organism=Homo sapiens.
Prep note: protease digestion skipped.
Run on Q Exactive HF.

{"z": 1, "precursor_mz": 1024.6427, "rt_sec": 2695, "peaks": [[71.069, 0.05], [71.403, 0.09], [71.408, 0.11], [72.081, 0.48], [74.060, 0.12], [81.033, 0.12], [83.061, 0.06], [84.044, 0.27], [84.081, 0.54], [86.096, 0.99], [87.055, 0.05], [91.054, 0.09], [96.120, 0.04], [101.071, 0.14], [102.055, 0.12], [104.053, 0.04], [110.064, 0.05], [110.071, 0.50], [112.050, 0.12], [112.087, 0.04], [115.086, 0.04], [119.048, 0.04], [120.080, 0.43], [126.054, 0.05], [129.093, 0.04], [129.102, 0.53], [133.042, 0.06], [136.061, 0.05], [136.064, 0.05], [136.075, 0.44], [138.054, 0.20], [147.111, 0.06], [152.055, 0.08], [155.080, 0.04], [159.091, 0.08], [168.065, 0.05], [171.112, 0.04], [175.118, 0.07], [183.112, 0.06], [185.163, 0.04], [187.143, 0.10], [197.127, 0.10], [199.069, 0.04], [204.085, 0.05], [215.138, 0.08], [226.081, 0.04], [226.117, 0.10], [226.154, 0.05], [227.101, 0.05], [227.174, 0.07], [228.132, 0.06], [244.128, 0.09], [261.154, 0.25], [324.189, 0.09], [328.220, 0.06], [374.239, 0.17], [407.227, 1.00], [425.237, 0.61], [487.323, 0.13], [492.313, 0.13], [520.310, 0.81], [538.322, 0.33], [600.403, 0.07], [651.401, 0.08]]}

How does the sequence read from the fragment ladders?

The 1+ precursor at m/z 1024.6427 corresponds to a neutral mass of 1023.635 Da.

y fragments, read from the C-terminus, starting with one water and one proton (19.018):
y1 147.111: +128.093 = K
y2 261.154: +114.043 = N
y3 374.239: +113.085 = L/I
y4 487.323: +113.084 = L/I
y5 600.403: +113.080 = L/I
Intact peptide (MH+) less the final y ion: 424.24 = an unresolved gap

b series, read from the N-terminus, starting from a proton (1.007):
b ion 324.189: +323.182 = an unresolved gap
b ion 425.237: +101.048 = T
b ion 538.322: +113.085 = L/I
b ion 651.401: +113.079 = L/I
Last b -> MH+ - H2O (whole peptide): 355.23 = an unresolved gap

These singly charged ions give only part of the sequence: <gap 323.182>TLLLNK. L is written for L/I.

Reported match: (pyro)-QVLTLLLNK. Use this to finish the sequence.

323.182 = (pyro)-QVL (calculated 323.185)
Peptide mass: 1023.633 Da (calculated).

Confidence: very high, 99%
Peak identities: [(407.227, "b4-H2O"), (86.096, "imm(L/I)"), (520.310, "b5-H2O"), (425.237, "b4"), (84.081, "imm(K-NH3)"), (129.102, "y1-H2O"), (72.081, "imm(V)"), (538.322, "b5"), (84.044, "a1"), (261.154, "y2"), (374.239, "y3"), (101.071, "imm(Q)"), (487.323, "y4"), (74.060, "imm(T)"), (197.127, "internal LT-H2O"), (187.143, "internal LT-CO"), (324.189, "b3"), (651.401, "b6"), (215.138, "internal LT"), (227.174, "internal LL"), (600.403, "y5"), (228.132, "internal LN"), (328.220, "internal LTL"), (183.112, "a2"), (147.111, "y1"), (87.055, "imm(N)")]